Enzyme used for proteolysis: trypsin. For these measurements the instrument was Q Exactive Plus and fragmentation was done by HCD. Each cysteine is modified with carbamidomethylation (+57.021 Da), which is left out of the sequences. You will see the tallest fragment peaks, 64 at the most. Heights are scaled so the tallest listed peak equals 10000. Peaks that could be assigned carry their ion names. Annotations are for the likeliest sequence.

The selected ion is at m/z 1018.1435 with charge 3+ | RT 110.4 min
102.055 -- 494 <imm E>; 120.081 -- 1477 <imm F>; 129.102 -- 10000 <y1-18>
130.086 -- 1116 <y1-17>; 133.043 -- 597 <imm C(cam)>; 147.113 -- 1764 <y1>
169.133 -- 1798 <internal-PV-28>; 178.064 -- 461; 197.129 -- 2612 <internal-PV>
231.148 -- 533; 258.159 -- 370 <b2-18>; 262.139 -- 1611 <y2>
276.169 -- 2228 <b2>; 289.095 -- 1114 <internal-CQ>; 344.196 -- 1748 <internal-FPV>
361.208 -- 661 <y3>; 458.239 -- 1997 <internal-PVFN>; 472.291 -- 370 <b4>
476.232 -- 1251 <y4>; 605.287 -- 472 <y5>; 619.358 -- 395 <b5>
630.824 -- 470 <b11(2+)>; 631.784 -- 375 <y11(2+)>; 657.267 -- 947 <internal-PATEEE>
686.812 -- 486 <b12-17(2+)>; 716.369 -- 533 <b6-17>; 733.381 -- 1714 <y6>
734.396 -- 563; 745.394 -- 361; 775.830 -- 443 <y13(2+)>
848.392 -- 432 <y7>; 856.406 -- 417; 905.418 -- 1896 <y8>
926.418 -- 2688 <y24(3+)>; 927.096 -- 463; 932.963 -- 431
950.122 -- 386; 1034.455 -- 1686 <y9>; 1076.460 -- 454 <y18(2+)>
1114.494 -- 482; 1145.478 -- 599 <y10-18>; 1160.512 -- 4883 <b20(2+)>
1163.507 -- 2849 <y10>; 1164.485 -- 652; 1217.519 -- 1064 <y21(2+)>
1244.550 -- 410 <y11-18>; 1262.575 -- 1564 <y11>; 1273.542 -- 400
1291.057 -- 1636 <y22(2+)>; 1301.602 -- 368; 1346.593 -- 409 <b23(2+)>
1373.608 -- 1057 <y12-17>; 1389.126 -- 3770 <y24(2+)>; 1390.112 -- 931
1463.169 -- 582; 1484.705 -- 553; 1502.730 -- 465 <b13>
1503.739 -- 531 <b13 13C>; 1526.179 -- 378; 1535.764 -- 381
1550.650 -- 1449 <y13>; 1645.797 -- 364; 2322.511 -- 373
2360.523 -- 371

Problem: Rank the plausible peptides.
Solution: KFPVFNPATEEELCQVEEGDKEDVDK - 99%